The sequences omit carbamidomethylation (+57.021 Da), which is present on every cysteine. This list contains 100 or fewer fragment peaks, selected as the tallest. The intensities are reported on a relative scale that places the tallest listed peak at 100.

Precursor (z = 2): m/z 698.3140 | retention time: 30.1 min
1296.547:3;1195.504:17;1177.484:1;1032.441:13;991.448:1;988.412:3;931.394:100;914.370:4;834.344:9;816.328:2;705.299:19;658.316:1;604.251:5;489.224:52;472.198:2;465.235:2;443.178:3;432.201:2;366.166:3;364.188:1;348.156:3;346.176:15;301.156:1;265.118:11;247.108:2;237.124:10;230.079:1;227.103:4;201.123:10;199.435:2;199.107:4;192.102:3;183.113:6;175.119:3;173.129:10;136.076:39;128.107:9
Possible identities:
1. VTYTPETDGPCR (99%)
Mods: only the fixed ones
Precursor mass error: -0.1 ppm
Matched intensity: 94%
Bond coverage: 10 of 11
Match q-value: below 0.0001
Observed mass: 1394.613 Da
Matched peaks: Y immonium (136.076), a2+ (173.129), y1+ (175.119), b2-H2O+ (183.113), TP internal (199.107), b2+ (201.123), PE internal (227.103), TY-CO internal (237.124), TY-H2O internal (247.108), TY internal (265.118), b3-H2O+ (346.176), TYT-H2O internal (348.156), b3+ (364.188), TYT internal (366.166), y3+ (432.201), PETD internal (443.178), b4+ (465.235), y4-NH3+ (472.198), y4+ (489.224), y5+ (604.251), y6+ (705.299), y7-H2O+ (816.328), y7+ (834.344), y8-NH3+ (914.370), y8+ (931.394), y9+ (1032.441), y10-H2O+ (1177.484), y10+ (1195.504), y11+ (1296.547)

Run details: Sample from Schistosoma mansoni. Conditions of this sample: material: esophageal fragment; time: adult, 45 days after mouse infection. For digestion, trypsin was used.